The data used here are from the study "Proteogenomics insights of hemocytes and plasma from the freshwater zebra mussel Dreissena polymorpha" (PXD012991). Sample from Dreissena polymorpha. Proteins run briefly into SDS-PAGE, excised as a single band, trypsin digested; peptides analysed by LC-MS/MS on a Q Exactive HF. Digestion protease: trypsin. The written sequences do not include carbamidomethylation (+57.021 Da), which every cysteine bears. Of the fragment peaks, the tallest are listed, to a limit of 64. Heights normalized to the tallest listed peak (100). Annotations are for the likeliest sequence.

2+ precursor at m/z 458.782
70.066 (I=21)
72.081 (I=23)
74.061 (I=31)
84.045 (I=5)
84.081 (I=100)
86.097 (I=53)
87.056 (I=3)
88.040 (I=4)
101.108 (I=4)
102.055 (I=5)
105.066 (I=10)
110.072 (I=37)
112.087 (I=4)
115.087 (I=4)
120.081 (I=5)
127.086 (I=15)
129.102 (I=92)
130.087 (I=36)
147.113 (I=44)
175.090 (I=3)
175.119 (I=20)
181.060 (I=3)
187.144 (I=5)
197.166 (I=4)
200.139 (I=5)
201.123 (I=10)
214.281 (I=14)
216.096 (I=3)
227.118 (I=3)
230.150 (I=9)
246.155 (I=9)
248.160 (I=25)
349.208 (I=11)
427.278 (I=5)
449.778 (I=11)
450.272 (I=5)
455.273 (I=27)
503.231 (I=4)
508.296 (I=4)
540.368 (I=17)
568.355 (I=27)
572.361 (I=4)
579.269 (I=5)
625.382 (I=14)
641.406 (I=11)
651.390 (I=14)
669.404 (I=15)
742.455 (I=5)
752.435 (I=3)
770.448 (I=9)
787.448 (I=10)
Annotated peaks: {"74.061": "imm T", "84.081": "imm K-NH3", "86.097": "imm L/I", "87.056": "imm N", "101.108": "imm K", "112.087": "imm R-NH3", "129.102": "y1-H2O+", "130.087": "y1-NH3+", "147.113": "y1+", "230.150": "y2-H2O+", "248.160": "y2+", "349.208": "y3+", "427.278": "a4+", "449.778": "p-H2O++", "450.272": "p-NH3++", "455.273": "b4+", "568.355": "b5+", "641.406": "a6+", "651.390": "b6-H2O+", "669.404": "b6+", "742.455": "a7+", "752.435": "b7-H2O+", "770.448": "b7+"}
Candidate: RINALTTK
Confidence: 95%
Modifications: none
Theoretical neutral mass: 915.5502 Da
Explained intensity: 67%
Bonds covered: 4 of 7
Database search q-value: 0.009
Precursor neutral mass: 915.549 Da